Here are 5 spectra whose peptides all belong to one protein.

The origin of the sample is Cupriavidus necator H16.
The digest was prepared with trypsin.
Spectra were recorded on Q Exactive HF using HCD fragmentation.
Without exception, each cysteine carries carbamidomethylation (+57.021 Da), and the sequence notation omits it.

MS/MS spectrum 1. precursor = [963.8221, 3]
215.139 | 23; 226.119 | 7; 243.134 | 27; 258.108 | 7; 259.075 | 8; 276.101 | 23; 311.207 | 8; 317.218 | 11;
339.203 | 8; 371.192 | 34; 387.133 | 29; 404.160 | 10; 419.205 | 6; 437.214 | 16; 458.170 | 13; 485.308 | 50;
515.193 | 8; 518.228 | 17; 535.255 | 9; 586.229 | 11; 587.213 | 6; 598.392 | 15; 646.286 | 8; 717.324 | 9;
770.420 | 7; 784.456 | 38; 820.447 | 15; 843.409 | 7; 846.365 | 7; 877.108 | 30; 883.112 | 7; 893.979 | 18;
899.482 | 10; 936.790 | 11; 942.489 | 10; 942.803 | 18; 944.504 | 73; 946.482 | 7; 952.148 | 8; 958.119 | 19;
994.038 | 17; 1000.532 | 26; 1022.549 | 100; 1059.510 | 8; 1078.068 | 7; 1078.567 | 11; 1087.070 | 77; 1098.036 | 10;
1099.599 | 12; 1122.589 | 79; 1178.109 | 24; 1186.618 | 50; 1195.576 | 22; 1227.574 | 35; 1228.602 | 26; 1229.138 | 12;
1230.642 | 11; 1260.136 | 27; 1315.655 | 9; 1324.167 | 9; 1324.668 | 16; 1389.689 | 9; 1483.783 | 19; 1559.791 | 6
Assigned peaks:
mz,ion
317.22,y3 +GIK
485.31,y5 +PA
598.39,y6 +L
784.46,y8 +GE
899.48,y9 +D
1000.53,y10 +T
1099.60,y11 +V
1230.64,y12 +M
1483.78,y15 +PGV
820.45,y16++ +R
893.98,y17++ +F
944.50,y18++ +T
994.04,y19++ +V
1022.55,y20++ +G
1087.07,y21++ +E
1122.59,y22++ +A
1186.62,y23++ +Q
1260.14,y24++ +M(+15.99)
1324.17,y25++ +Q
883.11,y25+++
243.13,b2 +IE
371.19,b3 +Q
518.23,b4 +M(+15.99)
646.29,b5 +Q
717.32,b6 +A
846.37,b7 +E
1078.07,y21-H2O++
1078.57,y21-NH3++
1178.11,y23-NH3++
215.14,a2
942.49,prec-CH4SO+++
226.12,internal-PAG
258.11,internal-EQ
276.10,internal-QM(+15.99)
339.20,internal-LPAG
404.16,internal-QM(+15.99)Q
1324.67,y25++ 13C
Possible identities: {"IEQM(+15.99)QAEGVTFRPGVMVTDGELPAGIK": "high, 99%"}

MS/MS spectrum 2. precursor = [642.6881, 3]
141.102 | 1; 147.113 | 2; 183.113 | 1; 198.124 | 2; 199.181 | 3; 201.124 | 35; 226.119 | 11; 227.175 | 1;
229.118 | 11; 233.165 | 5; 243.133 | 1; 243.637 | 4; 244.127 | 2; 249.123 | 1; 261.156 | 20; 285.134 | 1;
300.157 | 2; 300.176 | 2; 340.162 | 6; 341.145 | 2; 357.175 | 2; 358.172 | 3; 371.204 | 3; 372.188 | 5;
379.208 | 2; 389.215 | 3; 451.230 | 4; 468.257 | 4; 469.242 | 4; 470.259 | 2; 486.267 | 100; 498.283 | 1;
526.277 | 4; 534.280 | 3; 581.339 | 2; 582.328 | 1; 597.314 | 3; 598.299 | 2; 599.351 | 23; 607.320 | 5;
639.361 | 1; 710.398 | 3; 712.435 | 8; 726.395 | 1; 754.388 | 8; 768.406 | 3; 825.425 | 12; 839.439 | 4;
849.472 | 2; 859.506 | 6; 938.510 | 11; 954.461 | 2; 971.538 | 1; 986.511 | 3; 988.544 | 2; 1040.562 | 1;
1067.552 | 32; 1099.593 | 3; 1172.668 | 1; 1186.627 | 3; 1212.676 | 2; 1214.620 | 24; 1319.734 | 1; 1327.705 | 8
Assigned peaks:
mz,ion
147.11,y1 +K
261.16,y2 +N
389.22,y3 +Q
486.27,y4 +P
243.64,y4++
599.35,y5 +I
300.18,y5++
712.44,y6 +L
859.51,y7 +F
988.54,y8 +E
1172.67,y10 +AL
1319.73,y11 +F
849.47,y15++
229.12,b2 +DL
300.16,b3 +A
357.18,b4 +G
470.26,b5 +I
607.32,b6 +H
754.39,b7 +F
825.43,b8 +A
938.51,b9 +L
1067.55,b10 +E
534.28,b10++
1214.62,b11 +F
1327.71,b12 +L
244.13,y2-NH3
371.20,y3-H2O
372.19,y3-NH3
468.26,y4-H2O
469.24,y4-NH3
582.33,y5-NH3
201.12,a2
726.40,a7
1186.63,a11
198.12,internal-PQ-CO
199.18,internal-LI-CO
226.12,internal-PQ
227.18,internal-LI
243.13,internal-LE
285.13,internal-HF
340.16,internal-PQN
379.21,internal-AGIH
Possible identities: {"DLAGIHFALEFLIPQNK": "high, 99%"}

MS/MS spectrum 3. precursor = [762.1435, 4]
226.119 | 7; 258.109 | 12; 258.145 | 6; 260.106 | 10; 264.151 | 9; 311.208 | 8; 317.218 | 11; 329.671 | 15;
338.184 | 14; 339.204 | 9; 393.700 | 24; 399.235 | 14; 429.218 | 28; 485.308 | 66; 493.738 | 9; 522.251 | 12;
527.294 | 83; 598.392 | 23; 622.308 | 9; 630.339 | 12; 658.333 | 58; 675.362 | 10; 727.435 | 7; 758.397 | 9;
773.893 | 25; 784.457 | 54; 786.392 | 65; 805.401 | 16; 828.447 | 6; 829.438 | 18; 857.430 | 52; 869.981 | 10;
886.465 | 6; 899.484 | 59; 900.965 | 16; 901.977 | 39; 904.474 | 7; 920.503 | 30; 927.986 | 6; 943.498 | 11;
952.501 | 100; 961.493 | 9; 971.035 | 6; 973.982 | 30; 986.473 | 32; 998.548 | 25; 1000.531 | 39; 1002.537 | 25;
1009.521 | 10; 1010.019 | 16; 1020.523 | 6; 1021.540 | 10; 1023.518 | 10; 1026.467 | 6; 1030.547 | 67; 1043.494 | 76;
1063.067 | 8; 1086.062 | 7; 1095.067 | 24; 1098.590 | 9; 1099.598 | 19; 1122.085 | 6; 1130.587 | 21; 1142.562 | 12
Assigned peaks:
mz,ion
317.22,y3 +GIK
485.31,y5 +PA
598.39,y6 +L
727.44,y7 +E
784.46,y8 +G
899.48,y9 +D
1000.53,y10 +T
1099.60,y11 +V
828.45,y16++
901.98,y17++ +F
952.50,y18++ +T
1030.55,y20++ +GV
1095.07,y21++ +E
1130.59,y22++ +A
399.24,b3 +RIE
527.29,b4 +Q
264.15,b4++
658.33,b5 +M
329.67,b5++
786.39,b6 +Q
393.70,b6++
857.43,b7 +A
429.22,b7++
986.47,b8 +E
493.74,b8++
1043.49,b9 +G
522.25,b9++
1142.56,b10 +V
622.31,b11++ +T
773.89,b13++ +FR
973.98,b17++
1023.52,b18++ +V
869.98,y17-CH4SO++
920.50,y18-CH4SO++
943.50,y18-H2O++
998.55,y20-CH4SO++
1021.54,y20-H2O++
1063.07,y21-CH4SO++
1086.06,y21-H2O++
1098.59,y22-CH4SO++
1026.47,b9-NH3
630.34,a5
758.40,a6
829.44,a7
226.12,internal-PAG
258.11,internal-EQ
258.15,internal-GVT
260.11,internal-QM
339.20,internal-LPAG
Possible identities: {"RIEQMQAEGVTFRPGVM(+15.99)VTDGELPAGIK": "high, 99%"}

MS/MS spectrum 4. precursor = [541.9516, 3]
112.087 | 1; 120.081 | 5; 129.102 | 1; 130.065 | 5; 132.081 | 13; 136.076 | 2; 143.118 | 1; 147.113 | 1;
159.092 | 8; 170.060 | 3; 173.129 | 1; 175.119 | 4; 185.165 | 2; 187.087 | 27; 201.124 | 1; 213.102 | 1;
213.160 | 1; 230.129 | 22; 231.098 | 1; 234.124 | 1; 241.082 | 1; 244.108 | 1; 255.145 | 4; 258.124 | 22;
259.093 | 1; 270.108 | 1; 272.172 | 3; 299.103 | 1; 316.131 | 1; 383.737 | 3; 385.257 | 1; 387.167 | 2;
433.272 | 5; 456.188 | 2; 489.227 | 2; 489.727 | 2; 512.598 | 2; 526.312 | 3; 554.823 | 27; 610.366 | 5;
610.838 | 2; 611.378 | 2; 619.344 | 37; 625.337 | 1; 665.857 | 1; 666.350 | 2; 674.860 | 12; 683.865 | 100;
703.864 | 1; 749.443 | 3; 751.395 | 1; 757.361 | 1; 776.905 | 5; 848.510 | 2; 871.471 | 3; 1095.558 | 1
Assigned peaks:
mz,ion
175.12,y1 +R
272.17,y2 +P
385.26,y3 +L
610.37,y5 +PQ
383.74,y6++ +R
433.27,y7++ +V
526.31,y8++ +W
554.82,y9++ +G
619.34,y10++ +E
683.87,y11++ +E
776.91,y12++ +W
258.12,b2 +AW
387.17,b3 +E
255.15,y2-NH3
749.44,y6-NH3
848.51,y7-NH3
674.86,y11-H2O++
230.13,a2
231.10,internal-EE-CO
241.08,internal-EE-H2O
244.11,internal-GW
259.09,internal-EE
316.13,internal-WE
112.09,immonium R-NH3
159.09,immonium W
Possible identities: {"AWEEGWVRPQLPR": "high, 99%"}

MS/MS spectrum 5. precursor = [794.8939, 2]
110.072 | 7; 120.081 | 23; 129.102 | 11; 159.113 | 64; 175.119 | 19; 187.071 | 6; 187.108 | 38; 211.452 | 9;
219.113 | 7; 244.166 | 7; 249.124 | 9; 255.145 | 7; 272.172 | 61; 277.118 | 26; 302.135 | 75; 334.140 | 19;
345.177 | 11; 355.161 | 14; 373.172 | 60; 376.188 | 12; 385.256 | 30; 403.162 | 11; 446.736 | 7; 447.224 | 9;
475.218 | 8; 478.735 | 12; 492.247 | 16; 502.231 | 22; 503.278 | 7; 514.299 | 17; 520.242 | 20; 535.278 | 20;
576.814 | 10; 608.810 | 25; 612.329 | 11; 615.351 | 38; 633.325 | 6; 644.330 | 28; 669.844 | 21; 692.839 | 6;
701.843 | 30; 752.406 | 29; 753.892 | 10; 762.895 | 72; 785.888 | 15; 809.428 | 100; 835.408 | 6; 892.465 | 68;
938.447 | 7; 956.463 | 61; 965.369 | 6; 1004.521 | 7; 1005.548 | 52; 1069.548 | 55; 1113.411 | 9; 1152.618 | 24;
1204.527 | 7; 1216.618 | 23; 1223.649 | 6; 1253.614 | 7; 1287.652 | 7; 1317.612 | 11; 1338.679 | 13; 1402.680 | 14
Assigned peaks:
mz,ion
175.12,y1 +R
272.17,y2 +P
385.26,y3 +L
514.30,y4 +E
615.35,y5 +T
752.41,y6 +H
809.43,y7 +G
956.46,y8 +M(+15.99)
478.74,y8++
1069.55,y9 +L
535.28,y9++
1216.62,y10 +F
608.81,y10++
1287.65,y11 +A
644.33,y11++
1402.68,y12 +D
701.84,y12++
187.11,b2 +SV
302.14,b3 +D
373.17,b4 +A
520.24,b5 +F
633.33,b6 +L
1204.53,b11
1317.61,b12 +L
255.15,y2-NH3
892.47,y8-CH4SO
938.45,y8-H2O
446.74,y8-CH4SO++
1005.55,y9-CH4SO
503.28,y9-CH4SO++
1152.62,y10-CH4SO
576.81,y10-CH4SO++
1223.65,y11-CH4SO
612.33,y11-CH4SO++
1338.68,y12-CH4SO
669.84,y12-CH4SO++
692.84,y12-H2O++
355.16,b4-H2O
502.23,b5-H2O
1253.61,b12-CH4SO
159.11,a2
345.18,a4
492.25,a5
762.90,prec-CH4SO++
785.89,prec-H2O++
187.07,internal-DA
219.11,internal-AF
334.14,internal-DAF
447.22,internal-DAFL
110.07,immonium H
120.08,immonium F
Possible identities: {"SVDAFLM(+15.99)GHTELPR": "high, 99%"}

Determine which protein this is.
Glutamate synthase [NADPH] small chain (gltD, Q0K673).

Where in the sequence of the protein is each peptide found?
AWEEGWVRPQLPR (127-139), RIEQMQAEGVTFRPGVMVTDGELPAGIK (199-226), IEQMQAEGVTFRPGVMVTDGELPAGIK (200-226), DLAGIHFALEFLIPQNK (263-279), SVDAFLMGHTELPR (474-487).

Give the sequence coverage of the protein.
The peptides include 72 of the 487 residues of the protein (15%).